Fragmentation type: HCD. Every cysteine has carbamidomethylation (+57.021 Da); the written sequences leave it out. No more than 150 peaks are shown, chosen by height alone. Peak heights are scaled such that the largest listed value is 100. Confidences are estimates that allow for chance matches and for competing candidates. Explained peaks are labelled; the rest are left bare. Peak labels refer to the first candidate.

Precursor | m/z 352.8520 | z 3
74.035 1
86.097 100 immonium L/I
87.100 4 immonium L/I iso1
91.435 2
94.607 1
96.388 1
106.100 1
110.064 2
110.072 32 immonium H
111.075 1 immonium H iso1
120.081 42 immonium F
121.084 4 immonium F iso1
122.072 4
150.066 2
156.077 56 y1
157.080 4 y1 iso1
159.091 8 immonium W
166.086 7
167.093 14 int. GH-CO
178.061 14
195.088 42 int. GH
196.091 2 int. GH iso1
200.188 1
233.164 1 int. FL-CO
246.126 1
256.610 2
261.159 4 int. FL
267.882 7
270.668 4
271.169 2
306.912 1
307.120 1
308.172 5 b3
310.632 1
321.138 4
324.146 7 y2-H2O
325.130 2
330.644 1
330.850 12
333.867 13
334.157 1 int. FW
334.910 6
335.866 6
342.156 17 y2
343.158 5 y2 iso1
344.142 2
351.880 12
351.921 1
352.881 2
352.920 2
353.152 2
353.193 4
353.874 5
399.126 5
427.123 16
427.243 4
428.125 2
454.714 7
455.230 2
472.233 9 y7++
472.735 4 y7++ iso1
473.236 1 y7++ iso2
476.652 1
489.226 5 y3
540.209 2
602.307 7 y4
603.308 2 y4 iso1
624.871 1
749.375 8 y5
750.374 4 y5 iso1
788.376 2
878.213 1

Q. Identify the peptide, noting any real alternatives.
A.
  IGHFLFWH: 99%

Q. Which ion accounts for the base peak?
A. The identity of the m/z 86.097 peak is immonium L/I: the immonium ion of leucine or isoleucine.

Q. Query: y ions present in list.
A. y1, y2, y3, y4, y5 and y7.

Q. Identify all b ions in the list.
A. b3.

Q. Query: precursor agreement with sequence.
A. 0.0 ppm, based on a calculated m/z of 352.8520.